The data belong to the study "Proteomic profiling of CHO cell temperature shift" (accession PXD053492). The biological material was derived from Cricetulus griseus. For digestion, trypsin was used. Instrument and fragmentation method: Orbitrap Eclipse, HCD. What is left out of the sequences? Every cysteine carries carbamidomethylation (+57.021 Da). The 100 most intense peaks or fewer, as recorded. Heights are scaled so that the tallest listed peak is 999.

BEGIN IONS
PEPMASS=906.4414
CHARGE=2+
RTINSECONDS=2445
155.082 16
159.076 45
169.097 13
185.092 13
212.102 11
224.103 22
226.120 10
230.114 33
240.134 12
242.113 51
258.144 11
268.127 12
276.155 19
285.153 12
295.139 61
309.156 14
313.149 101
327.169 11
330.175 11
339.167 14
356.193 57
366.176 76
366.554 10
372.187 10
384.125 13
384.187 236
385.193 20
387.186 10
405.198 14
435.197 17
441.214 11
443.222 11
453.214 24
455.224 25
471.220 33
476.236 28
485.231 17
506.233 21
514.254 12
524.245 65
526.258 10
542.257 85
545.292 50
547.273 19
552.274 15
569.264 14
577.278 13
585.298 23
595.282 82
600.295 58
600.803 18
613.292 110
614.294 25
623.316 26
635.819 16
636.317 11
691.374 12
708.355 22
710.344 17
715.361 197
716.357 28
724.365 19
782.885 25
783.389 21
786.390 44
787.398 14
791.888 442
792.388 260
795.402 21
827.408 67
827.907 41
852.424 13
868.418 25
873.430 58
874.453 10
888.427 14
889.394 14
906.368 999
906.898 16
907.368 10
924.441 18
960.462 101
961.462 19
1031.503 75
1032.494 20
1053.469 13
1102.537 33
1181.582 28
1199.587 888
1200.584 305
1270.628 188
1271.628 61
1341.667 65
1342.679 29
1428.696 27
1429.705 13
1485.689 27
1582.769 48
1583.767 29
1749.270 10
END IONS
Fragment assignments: y2 +EK = 276.155 | y3 +E = 405.198 | y4 +A = 476.236 | y5 +A = 547.273 | y7 +PA = 715.361 | y9 +SA = 873.430 | y10 +S = 960.462 | y11 +A = 1031.503 | y12 +A = 1102.537 | y13 +P = 1199.587 | y13++ = 600.295 | y14 +A = 1270.628 | y14++ = 635.819 | y15 +A = 1341.667 | y16 +S = 1428.696 | y18 +PG = 1582.769 | y18++ = 791.888 | y19++ +A = 827.408 | b2 +SA = 159.076 | b3 +A = 230.114 | b4 +P = 327.169 | b5 +G = 384.187 | b6 +S = 471.220 | b7 +A = 542.257 | b8 +A = 613.292 | b9 +P = 710.344 | b11 +AA = 852.424 | y2-H2O = 258.144 | y3-H2O = 387.186 | y13-H2O = 1181.582 | y18-H2O++ = 782.885 | b3-H2O = 212.102 | b4-H2O = 309.156 | b5-H2O = 366.176 | b6-H2O = 453.214 | b7-H2O = 524.245 | b8-H2O = 595.282 | a5 = 356.193 | a6 = 443.222 | a8 = 585.298 | internal PG = 155.082 | internal AP = 169.097 | internal PGS-H2O = 224.103 | internal APG = 226.120 | internal AAP = 240.134 | internal PGS = 242.113 | internal APGS = 313.149 | b5 isotope = 385.193 | b8 isotope = 614.294 | y14++ isotope = 636.317 | y18-H2O++ isotope = 783.389 | y18++ isotope = 792.388 | y19++ isotope = 827.907 | y10 isotope = 961.462 | y13 isotope = 1200.584 | y14 isotope = 1271.628 | y15 isotope = 1342.679 | y16 isotope = 1429.705 | y18 isotope = 1583.767
Candidate: SAAPGSAAPAASSAPAAAEEK
Match probability: 99%
Chemical formula: C75H122N22O30; Calculated monoisotopic mass: 1810.8697 Da; Matched intensity: 72%; Bonds covered: 16 of 20; Peptide ends: one end was not made by the enzyme